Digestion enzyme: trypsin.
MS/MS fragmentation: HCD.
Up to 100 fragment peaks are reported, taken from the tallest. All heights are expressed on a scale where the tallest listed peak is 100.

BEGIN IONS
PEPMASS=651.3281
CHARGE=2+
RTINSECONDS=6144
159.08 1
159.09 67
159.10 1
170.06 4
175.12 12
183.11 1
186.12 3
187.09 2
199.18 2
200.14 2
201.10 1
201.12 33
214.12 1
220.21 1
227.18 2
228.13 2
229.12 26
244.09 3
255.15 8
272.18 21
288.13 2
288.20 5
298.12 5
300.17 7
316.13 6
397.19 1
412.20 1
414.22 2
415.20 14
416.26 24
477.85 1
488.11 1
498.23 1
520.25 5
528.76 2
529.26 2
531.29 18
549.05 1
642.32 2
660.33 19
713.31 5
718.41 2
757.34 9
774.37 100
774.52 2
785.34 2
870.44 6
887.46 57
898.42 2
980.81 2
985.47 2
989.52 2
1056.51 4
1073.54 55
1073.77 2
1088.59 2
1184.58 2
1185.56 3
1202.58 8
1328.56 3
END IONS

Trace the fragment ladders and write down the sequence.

A neutral mass of 1300.642 Da follows from the precursor at m/z 651.3281 with charge 2+.

Start at 19.018 (water plus a proton) and follow the y series from the C-terminus:
y1 175.12: +156.10 = R
y2 288.20: +113.08 = L/I
y3 416.26: +128.06 = Q
y4 531.29: +115.03 = D
y5 660.33: +129.04 = E
y6 774.37: +114.04 = N
y7 887.46: +113.09 = L/I
y8 1073.54: +186.08 = W
y9 1202.58: +129.04 = E
From the final y ion to the full peptide (MH+): 99.07 = V

b series, read from the N-terminus, beginning at a proton (1.007):
b2 229.12: +228.11 = a gap, perhaps D + L/I, or E + V, or M + P
b3 415.20: +186.08 = W
b5 642.32: +227.12 = a gap, perhaps A + R, or L/I + N, or Q + V

The matched sequence, VEWLNEDQLR, has a theoretical mass of 1300.641 Da. These steps cannot tell L from I.

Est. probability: 85%
Could also be: VEWINEDQLR, probability 10%
Identified fragments, assuming the first:
y1: 175.12
y2: 288.20
y3: 416.26
y4: 531.29
y5: 660.33
y6: 774.37
y7: 887.46
y8: 1073.54
y9: 1202.58
b2: 229.12
b3: 415.20
b5: 642.32
y6-17: 757.34
y7-17: 870.44
y8-17: 1056.51
y8-17^2: 528.76
y9-17: 1185.56
b3-18: 397.19
a2: 201.12
int. LN-28: 200.14
int. LN: 228.13
int. NE: 244.09
int. WL-28: 272.18
int. EW-28: 288.13
int. EW-18: 298.12
int. WL: 300.17
int. EW: 316.13
int. WLN: 414.22
imm. W: 159.09
y8-17^2 M+1: 529.26